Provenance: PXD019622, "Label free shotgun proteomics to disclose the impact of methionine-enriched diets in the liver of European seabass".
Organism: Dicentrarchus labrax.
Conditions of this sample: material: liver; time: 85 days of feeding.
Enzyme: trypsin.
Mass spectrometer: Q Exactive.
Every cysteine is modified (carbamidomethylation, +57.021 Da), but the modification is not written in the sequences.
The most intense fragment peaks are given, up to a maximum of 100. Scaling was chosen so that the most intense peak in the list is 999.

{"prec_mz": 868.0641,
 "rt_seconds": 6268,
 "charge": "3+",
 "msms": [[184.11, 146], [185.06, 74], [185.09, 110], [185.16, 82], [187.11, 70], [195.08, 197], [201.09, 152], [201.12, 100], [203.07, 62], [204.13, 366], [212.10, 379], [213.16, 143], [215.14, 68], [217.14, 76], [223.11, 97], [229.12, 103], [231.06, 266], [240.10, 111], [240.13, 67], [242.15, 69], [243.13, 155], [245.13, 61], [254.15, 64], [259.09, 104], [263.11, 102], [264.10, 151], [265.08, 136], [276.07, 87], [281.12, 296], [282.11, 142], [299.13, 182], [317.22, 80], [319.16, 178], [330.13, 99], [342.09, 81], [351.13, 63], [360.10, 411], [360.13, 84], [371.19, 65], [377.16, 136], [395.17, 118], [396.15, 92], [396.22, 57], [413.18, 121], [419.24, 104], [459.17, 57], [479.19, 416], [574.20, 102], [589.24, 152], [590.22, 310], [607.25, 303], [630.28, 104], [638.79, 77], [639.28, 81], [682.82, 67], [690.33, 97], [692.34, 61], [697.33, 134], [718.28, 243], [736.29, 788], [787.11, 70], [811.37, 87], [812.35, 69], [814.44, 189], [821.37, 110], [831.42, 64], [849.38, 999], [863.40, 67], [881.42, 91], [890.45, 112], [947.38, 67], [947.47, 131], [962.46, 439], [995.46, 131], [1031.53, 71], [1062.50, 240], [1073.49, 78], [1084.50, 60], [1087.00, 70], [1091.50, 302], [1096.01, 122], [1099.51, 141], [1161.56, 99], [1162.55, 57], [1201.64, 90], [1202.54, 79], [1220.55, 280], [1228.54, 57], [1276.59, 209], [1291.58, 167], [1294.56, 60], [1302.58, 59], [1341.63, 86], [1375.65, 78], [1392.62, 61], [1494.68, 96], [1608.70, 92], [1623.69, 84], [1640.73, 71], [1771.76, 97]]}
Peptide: NPSNPLAHYDTTAEEILEQCDGK
Confidence in the match: 0.99
Elemental formula: C109H168N30O42S
Calculated monoisotopic mass: 2601.1653 Da
Mass error: +2.0 ppm
Bond coverage: 17 of 22
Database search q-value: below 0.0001
Source protein: Cystathionine beta-synthase (LOC127378551, A0A8C4F3S7)
Organism: Dicentrarchus labrax
Neutral mass: 2601.170 Da
Matched peaks:
  204.13 y2+
  319.16 y3+
  479.19 y4+
  240.10 y4++
  607.25 y5+
  736.29 y6+
  849.38 y7+
  962.46 y8+
  1091.50 y9+
  1220.55 y10+
  1291.58 y11+
  1392.62 y12+
  1608.70 y14+
  1771.76 y15+
  212.10 b2+
  299.13 b3+
  413.18 b4+
  831.42 b8+
  1640.73 b15+
  1062.50 b19++
  1228.54 b22++
  187.11 y2-NH3+
  589.24 y5-H2O+
  590.22 y5-NH3+
  718.28 y6-H2O+
  1073.49 y9-H2O+
  1202.54 y10-H2O+
  1087.00 y19-NH3++
  195.08 b2-NH3+
  281.12 b3-H2O+
  282.11 b3-NH3+
  395.17 b4-H2O+
  396.15 b4-NH3+
  1294.56 b12-NH3+
  682.82 b13-H2O++
  1623.69 b15-NH3+
  812.35 b15-NH3++
  184.11 a2+
  185.09 internal-PS
  201.09 internal-AE
  215.14 internal-EI-CO
  243.13 internal-EI
  259.09 internal-EE
  276.07 internal-CD
  330.13 internal-AEE
  371.19 internal-LEQ
  396.22 internal-NPLA
  419.24 internal-PLAH
  697.33 internal-PLAHYD